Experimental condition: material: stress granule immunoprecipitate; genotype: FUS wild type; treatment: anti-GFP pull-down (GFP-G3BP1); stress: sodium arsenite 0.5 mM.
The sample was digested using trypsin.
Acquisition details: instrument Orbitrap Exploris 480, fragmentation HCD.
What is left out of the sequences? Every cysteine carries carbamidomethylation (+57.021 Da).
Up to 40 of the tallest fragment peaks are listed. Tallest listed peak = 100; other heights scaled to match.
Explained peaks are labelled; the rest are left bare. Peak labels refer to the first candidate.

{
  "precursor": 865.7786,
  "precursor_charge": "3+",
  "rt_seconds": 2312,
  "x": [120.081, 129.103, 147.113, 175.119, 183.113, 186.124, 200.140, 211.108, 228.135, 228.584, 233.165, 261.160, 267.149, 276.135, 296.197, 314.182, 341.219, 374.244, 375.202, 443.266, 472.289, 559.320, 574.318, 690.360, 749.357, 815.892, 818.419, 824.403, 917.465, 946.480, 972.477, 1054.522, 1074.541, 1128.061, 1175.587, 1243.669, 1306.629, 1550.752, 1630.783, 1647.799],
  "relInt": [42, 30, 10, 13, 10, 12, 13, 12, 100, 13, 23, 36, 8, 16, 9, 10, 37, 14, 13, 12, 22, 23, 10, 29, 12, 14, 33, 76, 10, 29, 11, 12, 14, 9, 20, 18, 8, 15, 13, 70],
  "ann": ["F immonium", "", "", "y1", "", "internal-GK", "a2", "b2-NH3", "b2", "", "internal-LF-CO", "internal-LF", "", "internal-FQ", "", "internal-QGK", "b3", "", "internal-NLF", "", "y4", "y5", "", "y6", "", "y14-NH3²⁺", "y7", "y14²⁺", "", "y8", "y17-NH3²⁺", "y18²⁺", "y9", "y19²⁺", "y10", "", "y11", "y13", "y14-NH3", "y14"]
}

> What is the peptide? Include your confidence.
LNLFFQGKPPFMTQQQMSPLSR (0.99)

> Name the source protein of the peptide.
Citron Rho-interacting kinase (CIT, O14578), residues 27 to 48.